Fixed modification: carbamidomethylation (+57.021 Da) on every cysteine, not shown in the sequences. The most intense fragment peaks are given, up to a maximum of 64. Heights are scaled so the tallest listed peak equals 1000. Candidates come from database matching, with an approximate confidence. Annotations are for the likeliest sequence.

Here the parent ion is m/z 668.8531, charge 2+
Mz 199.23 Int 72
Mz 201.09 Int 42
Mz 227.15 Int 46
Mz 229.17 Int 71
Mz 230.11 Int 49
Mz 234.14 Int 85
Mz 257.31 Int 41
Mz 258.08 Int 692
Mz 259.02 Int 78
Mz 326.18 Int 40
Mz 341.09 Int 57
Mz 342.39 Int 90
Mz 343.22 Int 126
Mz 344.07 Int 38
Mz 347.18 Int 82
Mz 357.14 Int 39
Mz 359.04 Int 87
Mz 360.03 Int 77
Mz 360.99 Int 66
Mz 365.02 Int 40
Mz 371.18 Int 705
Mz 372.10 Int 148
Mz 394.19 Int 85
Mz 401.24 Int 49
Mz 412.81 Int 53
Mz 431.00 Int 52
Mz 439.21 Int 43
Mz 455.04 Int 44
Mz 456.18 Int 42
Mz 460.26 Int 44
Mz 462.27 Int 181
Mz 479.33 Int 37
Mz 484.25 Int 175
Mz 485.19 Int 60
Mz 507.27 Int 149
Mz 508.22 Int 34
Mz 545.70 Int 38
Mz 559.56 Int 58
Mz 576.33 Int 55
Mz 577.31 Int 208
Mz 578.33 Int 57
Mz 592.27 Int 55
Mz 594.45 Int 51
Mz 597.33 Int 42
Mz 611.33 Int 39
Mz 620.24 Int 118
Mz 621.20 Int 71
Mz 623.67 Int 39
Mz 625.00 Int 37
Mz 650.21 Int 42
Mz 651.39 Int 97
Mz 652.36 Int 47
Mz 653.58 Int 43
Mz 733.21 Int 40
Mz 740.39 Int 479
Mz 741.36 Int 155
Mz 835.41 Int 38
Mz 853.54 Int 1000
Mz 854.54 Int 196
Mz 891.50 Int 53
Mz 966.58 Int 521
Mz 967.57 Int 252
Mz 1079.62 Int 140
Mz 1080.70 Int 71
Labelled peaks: y2 +SK (234.14), y3 +L (347.18), y4 +D (462.27), y5 +D (577.31), y6 +Y (740.39), y7 +I (853.54), y8 +I (966.58), y9 +L (1079.62), b2 +(carb)-DV (258.08), b3 +L (371.18), b4 +I (484.25), b5 +I (597.33), y7-H2O (835.41), a3 (343.22), b3+i (372.10), b4+i (485.19), y5+i (578.33), y6+i (741.36), y7+i (854.54), y8+i (967.57), y9+i (1080.70)
Likeliest peptide: (carb)-DVLIIYDDLSK
Estimated probability: 0.80
Also possible: none

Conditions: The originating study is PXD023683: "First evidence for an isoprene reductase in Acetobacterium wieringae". The enzyme used for digestion was trypsin. For these measurements the instrument was Orbitrap Fusion Lumos and fragmentation was done by HCD. Fragment m/z values are accurate only to about 0.5.